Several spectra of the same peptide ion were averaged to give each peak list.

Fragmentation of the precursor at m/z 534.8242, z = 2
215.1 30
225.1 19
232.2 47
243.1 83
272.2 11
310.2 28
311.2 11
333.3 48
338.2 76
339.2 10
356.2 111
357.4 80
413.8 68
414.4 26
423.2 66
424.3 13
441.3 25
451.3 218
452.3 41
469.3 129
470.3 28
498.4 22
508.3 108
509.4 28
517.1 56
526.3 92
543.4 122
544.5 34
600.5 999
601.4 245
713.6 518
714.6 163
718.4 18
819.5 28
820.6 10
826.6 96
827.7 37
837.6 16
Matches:
1. ELIIGPLTGR: almost certain, 99%
Modified residues: none; Formula: C48H85N13O14; Calculated mass: 1067.6339 Da; Explained intensity: 88%; Backbone bonds with an ion: 6 of 9; Order taken from the database: E1-L2, P6-L7, G9-R10
Peak assignments:
215.1 30 ?
225.1 19 ?
232.2 47 y2
243.1 83 b2
272.2 11 ?
310.2 28 ?
311.2 11 ?
333.3 48 y3
338.2 76 b3-H2O
339.2 10 ?
356.2 111 b3
357.4 80 ?
413.8 68 y8(2+)
414.4 26 ?
423.2 66 ?
424.3 13 ?
441.3 25 a4
451.3 218 b4-H2O
452.3 41 b4-H2O+i
469.3 129 b4
470.3 28 b4+i
498.4 22 a5
508.3 108 b5-H2O
509.4 28 b5-H2O+i
517.1 56 ?
526.3 92 ?
543.4 122 y5
544.5 34 y5+i
600.5 999 y6
601.4 245 y6+i
713.6 518 y7
714.6 163 y7+i
718.4 18 ?
819.5 28 b8-H2O
820.6 10 b8-H2O+i
826.6 96 y8
827.7 37 y8+i
837.6 16 b8

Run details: The sample analysed here came from Rattus norvegicus. Fragmentation | CID. The fragment scans are low resolution (about ±0.5 m/z).